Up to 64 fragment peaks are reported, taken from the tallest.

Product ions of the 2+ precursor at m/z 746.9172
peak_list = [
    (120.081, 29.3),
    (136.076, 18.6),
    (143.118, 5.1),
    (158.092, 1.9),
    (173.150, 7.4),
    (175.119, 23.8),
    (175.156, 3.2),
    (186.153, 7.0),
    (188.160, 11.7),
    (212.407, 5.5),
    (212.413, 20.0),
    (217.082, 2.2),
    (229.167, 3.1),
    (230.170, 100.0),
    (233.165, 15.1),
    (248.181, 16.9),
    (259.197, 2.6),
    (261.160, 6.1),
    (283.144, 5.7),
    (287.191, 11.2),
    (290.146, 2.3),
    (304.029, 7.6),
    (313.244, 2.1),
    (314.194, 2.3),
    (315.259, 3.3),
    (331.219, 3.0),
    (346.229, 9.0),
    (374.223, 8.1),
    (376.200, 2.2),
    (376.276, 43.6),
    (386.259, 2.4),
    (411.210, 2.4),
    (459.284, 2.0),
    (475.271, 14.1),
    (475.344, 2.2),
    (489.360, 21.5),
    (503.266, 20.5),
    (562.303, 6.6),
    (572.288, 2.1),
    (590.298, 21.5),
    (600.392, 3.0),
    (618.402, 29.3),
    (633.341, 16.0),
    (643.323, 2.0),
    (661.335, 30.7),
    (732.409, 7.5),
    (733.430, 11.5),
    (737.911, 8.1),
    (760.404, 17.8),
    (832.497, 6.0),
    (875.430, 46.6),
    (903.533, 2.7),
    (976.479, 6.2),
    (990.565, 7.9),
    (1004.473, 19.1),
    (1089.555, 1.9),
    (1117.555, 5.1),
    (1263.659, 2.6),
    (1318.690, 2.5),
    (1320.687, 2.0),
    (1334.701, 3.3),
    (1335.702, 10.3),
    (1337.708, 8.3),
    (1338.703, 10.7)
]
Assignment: [TMT6plex]-GSESAVDELK[TMT6plex] - 0.99
Elemental formula: C58[13C]8H111N13[15N]2O23
Precursor mass error: +0.8 ppm
Backbone bonds with an ion: 9 of 9
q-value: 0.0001
Source protein: Shootin-1 (Shtn1, Q8K2Q9)
Position in protein: 441-450
Taxon: Mus musculus
Precursor neutral mass: 1491.820 Da
Fragment assignments: y1 = 376.276 | y2 = 489.360 | y3 = 618.402 | y4 = 733.430 | y5 = 832.497 | y6 = 903.533 | y7 = 990.565 | b1 = 287.191 | b2 = 374.223 | b3 = 503.266 | b4 = 590.298 | b5 = 661.335 | b6 = 760.404 | b7 = 875.430 | b8 = 1004.473 | b9 = 1117.555 | y3-H2O = 600.392 | b4-H2O = 572.288 | b5-H2O = 643.323 | a1 = 259.197 | a2 = 346.229 | a3 = 475.271 | a4 = 562.303 | a5 = 633.341 | a6 = 732.409 | a8 = 976.479 | a9 = 1089.555 | prec-H2O++ = 737.911 | int(SE) = 217.082 | intact tag = 230.170

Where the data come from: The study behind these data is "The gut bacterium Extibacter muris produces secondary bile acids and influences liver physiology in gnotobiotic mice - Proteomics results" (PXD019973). organism=Mus musculus. Sample details: material: liver. The protease used was trypsin. These spectra were measured on Q Exactive HF.